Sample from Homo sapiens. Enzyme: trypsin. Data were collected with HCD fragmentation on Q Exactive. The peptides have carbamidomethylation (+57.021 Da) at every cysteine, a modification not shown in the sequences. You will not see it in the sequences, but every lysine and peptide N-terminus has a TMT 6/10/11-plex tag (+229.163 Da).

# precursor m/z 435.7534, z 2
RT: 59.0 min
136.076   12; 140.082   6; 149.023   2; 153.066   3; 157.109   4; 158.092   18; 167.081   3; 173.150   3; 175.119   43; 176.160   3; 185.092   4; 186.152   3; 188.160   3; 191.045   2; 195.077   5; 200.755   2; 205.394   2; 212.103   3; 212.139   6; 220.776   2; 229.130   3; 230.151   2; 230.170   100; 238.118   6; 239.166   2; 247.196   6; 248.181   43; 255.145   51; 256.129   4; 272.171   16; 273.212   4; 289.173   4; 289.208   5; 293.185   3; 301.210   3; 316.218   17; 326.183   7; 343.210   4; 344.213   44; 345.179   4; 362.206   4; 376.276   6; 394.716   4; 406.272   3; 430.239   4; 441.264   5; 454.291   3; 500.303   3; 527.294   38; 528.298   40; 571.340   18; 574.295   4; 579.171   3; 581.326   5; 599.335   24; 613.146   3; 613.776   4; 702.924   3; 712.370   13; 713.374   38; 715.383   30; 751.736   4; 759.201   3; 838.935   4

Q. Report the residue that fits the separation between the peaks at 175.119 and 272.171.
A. gap=97.052; residue=proline (P); residue mass=97.053

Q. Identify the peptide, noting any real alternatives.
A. GGPSAPR
Est. probability: 95%
Competing matches: none

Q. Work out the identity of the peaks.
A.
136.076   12 [n/a]; 140.082   6 [n/a]; 149.023   2 [n/a]; 153.066   3 [n/a]; 157.109   4 [y1-H2O]; 158.092   18 [y1-NH3]; 167.081   3 [internal-PS-H2O]; 173.150   3 [n/a]; 175.119   43 [y1]; 176.160   3 [n/a]; 185.092   4 [internal-PS]; 186.152   3 [n/a]; 188.160   3 [n/a]; 191.045   2 [n/a]; 195.077   5 [n/a]; 200.755   2 [n/a]; 205.394   2 [n/a]; 212.103   3 [n/a]; 212.139   6 [n/a]; 220.776   2 [n/a]; 229.130   3 [n/a]; 230.151   2 [n/a]; 230.170   100 [whole tag]; 238.118   6 [internal-PSA-H2O]; 239.166   2 [n/a]; 247.196   6 [n/a]; 248.181   43 [n/a]; 255.145   51 [y2-NH3]; 256.129   4 [internal-PSA]; 272.171   16 [y2]; 273.212   4 [n/a]; 289.173   4 [n/a]; 289.208   5 [n/a]; 293.185   3 [n/a]; 301.210   3 [n/a]; 316.218   17 [a2]; 326.183   7 [y3-NH3]; 343.210   4 [y3]; 344.213   44 [b2]; 345.179   4 [n/a]; 362.206   4 [n/a]; 376.276   6 [n/a]; 394.716   4 [n/a]; 406.272   3 [n/a]; 430.239   4 [y4]; 441.264   5 [b3]; 454.291   3 [n/a]; 500.303   3 [a4]; 527.294   38 [y5]; 528.298   40 [b4]; 571.340   18 [a5]; 574.295   4 [n/a]; 579.171   3 [n/a]; 581.326   5 [b5-H2O]; 599.335   24 [b5]; 613.146   3 [n/a]; 613.776   4 [n/a]; 702.924   3 [n/a]; 712.370   13 [n/a]; 713.374   38 [n/a]; 715.383   30 [n/a]; 751.736   4 [n/a]; 759.201   3 [n/a]; 838.935   4 [n/a]

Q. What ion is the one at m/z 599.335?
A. m/z 599.335 is labelled b5, which refers to the first 5 residues (GGPSA), charge 1+.

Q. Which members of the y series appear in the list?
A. y1, y2, y3, y4 and y5.

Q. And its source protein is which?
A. PILR alpha-associated neural protein (PIANP, Q8IYJ0), residues 50 to 56.

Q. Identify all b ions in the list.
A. b2, b3, b4 and b5.